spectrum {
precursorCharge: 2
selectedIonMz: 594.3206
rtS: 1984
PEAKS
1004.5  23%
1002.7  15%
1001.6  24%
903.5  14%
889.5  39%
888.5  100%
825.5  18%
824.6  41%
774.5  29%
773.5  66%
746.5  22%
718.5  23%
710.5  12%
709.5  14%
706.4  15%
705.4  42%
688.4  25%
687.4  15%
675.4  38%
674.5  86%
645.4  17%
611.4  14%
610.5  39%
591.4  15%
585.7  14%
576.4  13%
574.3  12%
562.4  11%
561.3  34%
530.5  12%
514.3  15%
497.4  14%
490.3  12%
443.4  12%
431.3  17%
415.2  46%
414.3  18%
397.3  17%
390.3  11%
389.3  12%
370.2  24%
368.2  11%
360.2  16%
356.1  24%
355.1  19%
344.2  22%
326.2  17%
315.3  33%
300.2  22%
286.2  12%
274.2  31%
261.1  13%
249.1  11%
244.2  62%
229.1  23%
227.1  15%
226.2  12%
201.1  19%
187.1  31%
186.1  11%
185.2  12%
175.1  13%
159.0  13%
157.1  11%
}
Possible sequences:
#1 ADLDVIM(+15.99)VAPK | 99%
Chemical formula: C52H90N12O17S; Theoretical neutral mass: 1186.6268 Da; Precursor mass error: -0.1 ppm; Bonds covered: 8 of 10; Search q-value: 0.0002; Measured neutral mass: 1186.627 Da
Annotation: b2 at 187.1, y2-H2O at 226.2, y2 at 244.2, b3 at 300.2, y3 at 315.3, y4-NH3 or b4-H2O at 397.3, y4 at 414.3, b4 at 415.2, b5 at 514.3, y5 at 561.3, y5 13C at 562.4, y6 at 674.5, y6 13C at 675.4, y7 at 773.5, y8 at 888.5, y8 13C at 889.5, y9 at 1001.6, y9 13C at 1002.7

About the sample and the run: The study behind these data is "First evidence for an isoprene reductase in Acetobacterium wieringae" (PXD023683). Experimental condition: organism: enrichment culture (Acetobacterium wieringae and Comamonas sp.); material: cells; medium: H2/bicarbonate minimal medium; treatment: no isoprene; time: 10 days. Cleavage enzyme: trypsin. MS instrument: Orbitrap Fusion Lumos | fragmentation: HCD. Fragment m/z values are accurate only to about 0.5.